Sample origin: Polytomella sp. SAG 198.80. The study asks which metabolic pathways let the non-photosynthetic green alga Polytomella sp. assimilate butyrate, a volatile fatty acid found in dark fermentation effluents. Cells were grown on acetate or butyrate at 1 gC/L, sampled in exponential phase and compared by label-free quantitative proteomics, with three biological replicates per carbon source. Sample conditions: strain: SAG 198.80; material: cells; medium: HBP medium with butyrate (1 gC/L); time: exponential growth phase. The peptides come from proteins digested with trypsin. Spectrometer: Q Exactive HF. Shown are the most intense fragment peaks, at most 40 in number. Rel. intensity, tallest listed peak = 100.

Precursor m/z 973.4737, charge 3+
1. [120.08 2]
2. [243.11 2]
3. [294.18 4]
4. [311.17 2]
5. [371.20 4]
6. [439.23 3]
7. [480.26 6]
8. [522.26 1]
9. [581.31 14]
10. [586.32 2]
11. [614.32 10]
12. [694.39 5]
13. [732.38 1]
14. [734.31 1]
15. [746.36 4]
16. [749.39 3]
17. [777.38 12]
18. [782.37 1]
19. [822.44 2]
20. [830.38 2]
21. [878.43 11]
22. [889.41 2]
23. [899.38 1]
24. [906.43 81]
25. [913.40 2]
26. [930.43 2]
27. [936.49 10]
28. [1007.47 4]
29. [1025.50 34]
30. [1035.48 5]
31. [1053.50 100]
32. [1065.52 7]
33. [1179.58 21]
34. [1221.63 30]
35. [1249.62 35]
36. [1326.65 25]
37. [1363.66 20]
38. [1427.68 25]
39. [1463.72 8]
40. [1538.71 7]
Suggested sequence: RVDGSVYEFPVNQTFNENQITWFK (99%)
PTMs: none
Elemental formula: C134H192N34O40
Calculated mass: 2917.4035 Da
Mass error: -1.5 ppm
Explained intensity: 93%
Residues the ladder does not order: R1-D3, G4-V6, P10-V11, N16-E17, N18-Q19, F23-K24
Assigned peaks: 294.18: y2; 480.26: y3; 581.31: y4; 694.39: y5; 936.49: y7; 1179.58: y9; 1326.65: y10; 1427.68: y11; 371.20: b3; 614.32: b6; 777.38: b7; 906.43: b8; 1053.50: b9; 1249.62: b11; 1363.66: b12; 746.36: b13++; 1538.71: y12-NH3; 120.08: b2-NH3++; 889.41: b8-NH3; 1035.48: b9-H2O; 749.39: a7; 878.43: a8; 1025.50: a9; 1221.63: a11; 243.11: NQ internal; 311.17: PVN internal; 439.23: PVNQ internal